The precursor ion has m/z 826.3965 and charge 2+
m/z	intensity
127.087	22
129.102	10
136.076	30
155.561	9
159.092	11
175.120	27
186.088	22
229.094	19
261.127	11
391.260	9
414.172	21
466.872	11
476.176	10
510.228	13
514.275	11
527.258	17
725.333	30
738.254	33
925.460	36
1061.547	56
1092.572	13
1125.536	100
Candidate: ANNNIAESIFQQM(+15.99)R [very likely, 90%]
Formula: C68H110N22O24S
Calculated mass: 1650.7784 Da
Error: +0.0 ppm
Backbone bonds with an ion: 6 of 13
Stretches of unproven order: A1-N2, A6-E7, S8-I9, F10-M13
Ions assigned: 175.120 -> y1 | 186.088 -> b2 | 229.094 -> internal NN | 414.172 -> b4 | 510.228 -> b5-NH3 | 514.275 -> y4-CH4SO | 527.258 -> b5 | 725.333 -> y5 | 925.460 -> y7 | 1125.536 -> y9

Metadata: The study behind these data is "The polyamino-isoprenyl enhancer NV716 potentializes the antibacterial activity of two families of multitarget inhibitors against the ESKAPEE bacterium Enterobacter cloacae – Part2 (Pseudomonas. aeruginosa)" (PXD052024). Organism: Pseudomonas aeruginosa BWHPSA046. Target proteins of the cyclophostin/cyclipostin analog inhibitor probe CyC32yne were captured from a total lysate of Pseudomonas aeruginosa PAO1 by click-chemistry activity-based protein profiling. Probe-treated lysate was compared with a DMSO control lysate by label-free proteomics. Digestion was done with trypsin. Spectrometer: Q Exactive Plus. Fragment m/z values are singly charged equivalents where a charge could be assigned, and as recorded otherwise.